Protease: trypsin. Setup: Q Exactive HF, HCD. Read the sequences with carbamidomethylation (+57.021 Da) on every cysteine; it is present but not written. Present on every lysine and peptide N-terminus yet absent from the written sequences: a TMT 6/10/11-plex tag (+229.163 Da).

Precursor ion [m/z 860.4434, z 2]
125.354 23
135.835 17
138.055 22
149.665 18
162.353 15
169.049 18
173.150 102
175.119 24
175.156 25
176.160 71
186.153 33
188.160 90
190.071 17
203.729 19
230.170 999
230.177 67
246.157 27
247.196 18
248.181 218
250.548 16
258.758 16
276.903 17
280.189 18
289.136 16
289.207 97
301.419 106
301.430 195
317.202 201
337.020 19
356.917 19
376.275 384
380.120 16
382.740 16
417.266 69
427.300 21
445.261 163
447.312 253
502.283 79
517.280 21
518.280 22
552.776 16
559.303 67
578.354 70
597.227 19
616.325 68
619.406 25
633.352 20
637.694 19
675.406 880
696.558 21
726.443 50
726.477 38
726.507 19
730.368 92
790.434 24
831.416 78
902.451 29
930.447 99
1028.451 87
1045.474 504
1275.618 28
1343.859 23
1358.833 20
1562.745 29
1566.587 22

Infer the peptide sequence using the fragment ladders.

The precursor at m/z 860.4434, charge 2+, has a neutral mass of 1718.872 Da.

We read the y series from the C-terminus, starting from water plus a proton (19.018):
y1 376.275: +357.257 = K(+229.16)
y2 447.312: +71.037 = A
y3 578.354: +131.042 = M
y4 675.406: +97.052 = P
y5 790.434: +115.028 = D
y? 1275.618: +485.184 = residues not identified by this step
From the last y ion to the whole peptide (MH+): 444.26 = a gap, perhaps N + T, or Q + S, after taking off the terminal +229.16

b fragments, read from the N-terminus, starting with one proton (1.007):
b1 317.202: +316.195 = S with the terminal +229.16
b2 445.261: +128.059 = Q
b3 502.283: +57.022 = G
b4 559.303: +57.020 = G
b5 616.325: +57.022 = G
b6 730.368: +114.043 = N
b8 930.447: +200.079 = a gap, perhaps A + E
b9 1045.474: +115.027 = D

What the steps support is SQGGGN[gap 200.079]DPMAK; they leave the rest open.

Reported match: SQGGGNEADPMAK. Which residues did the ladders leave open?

200.079 Da is EA, whose residues add up to 200.080.
The whole peptide comes to 1718.866 Da, against 1718.872 measured.

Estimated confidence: 99%
Fragment annotation: 230.170 = intact tag, 289.207 = a1, 317.202 = b1, 376.275 = y1, 417.266 = a2, 445.261 = b2, 447.312 = y2, 502.283 = b3, 552.776 = y8++, 559.303 = b4, 578.354 = y3, 616.325 = b5, 675.406 = y4, 730.368 = b6, 790.434 = y5, 902.451 = a8, 930.447 = b8, 1028.451 = b9-NH3, 1045.474 = b9, 1275.618 = y11